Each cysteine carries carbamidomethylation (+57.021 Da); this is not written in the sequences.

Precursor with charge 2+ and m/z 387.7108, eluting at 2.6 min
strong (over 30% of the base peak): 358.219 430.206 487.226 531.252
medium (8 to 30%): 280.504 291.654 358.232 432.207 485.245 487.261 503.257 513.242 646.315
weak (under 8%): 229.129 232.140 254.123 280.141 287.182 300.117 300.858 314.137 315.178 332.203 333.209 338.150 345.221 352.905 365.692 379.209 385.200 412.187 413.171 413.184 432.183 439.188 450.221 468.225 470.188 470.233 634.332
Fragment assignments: 315.178 [b3] | 430.206 [b4] | 531.252 [b5] | 412.187 [b4-H2O] | 413.184 [b4-NH3] | 513.242 [b5-H2O] | 287.182 [a3] | 503.257 [a5] | 314.137 [int. DTP]
Peptide: GRTDTPK
Estimated confidence: favoured
Observed mass: 773.407 Da

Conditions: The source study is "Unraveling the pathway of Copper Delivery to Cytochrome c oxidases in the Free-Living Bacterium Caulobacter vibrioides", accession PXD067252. Sample origin: Caulobacter vibrioides NA1000. The digesting enzyme was trypsin. Instrument used: timsTOF Pro.